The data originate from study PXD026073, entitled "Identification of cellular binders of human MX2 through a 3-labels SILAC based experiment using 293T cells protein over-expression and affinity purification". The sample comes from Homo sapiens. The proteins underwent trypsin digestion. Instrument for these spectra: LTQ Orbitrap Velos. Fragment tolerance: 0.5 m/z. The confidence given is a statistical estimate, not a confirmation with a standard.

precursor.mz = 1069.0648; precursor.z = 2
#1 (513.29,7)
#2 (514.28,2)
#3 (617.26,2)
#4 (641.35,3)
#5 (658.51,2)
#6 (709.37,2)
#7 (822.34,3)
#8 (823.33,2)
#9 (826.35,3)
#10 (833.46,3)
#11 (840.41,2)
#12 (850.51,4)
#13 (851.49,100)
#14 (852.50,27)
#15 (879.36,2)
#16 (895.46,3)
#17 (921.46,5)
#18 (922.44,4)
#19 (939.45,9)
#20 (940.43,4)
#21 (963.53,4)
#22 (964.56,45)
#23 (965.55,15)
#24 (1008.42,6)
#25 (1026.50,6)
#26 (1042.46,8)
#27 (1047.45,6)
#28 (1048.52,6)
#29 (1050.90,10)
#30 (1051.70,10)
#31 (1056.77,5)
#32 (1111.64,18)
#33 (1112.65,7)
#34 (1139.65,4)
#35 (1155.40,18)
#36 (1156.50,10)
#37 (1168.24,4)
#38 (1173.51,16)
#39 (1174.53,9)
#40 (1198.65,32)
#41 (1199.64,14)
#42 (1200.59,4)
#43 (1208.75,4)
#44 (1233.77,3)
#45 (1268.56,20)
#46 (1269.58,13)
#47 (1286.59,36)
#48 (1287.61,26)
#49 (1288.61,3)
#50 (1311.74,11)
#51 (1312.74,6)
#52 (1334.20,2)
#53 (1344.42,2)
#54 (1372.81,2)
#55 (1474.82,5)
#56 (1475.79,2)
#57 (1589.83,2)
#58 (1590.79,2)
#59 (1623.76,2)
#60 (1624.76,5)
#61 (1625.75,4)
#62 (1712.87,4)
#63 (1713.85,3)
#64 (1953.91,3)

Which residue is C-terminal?
Arginine, R.

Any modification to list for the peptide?
Yes, modified as follows: a heavy SILAC label on R18.

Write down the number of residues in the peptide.
A total of 18 residues.

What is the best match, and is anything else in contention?
VTEAFDYLSFLPLQTVQR[Label:13C(6)15N(4)]
ID confidence: secure

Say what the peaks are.
  513.29 y4
  641.35 y5
  851.49 y7
  964.56 y8
  1111.64 y9
  1198.65 y10
  1311.74 y11
  1474.82 y12
  1589.83 y13
  826.35 b7
  939.45 b8
  1026.50 b9
  1173.51 b10
  1286.59 b11
  1624.76 b14
  833.46 y7-H2O
  895.46 y15-H2O++
  921.46 b8-H2O
  1008.42 b9-H2O
  1155.40 b10-H2O
  1268.56 b11-H2O
  514.28 y4 isotope
  852.50 y7 isotope
  940.43 b8 isotope
  965.55 y8 isotope
  1112.65 y9 isotope
  1156.50 b10-H2O isotope
  1174.53 b10 isotope
  1199.64 y10 isotope
  1269.58 b11-H2O isotope
  1287.61 b11 isotope
  1312.74 y11 isotope
  1475.79 y12 isotope
  1590.79 y13 isotope
  1625.75 b14 isotope

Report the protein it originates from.
Fanconi anemia group I protein (FANCI, Q9NVI1), residues 481 to 498.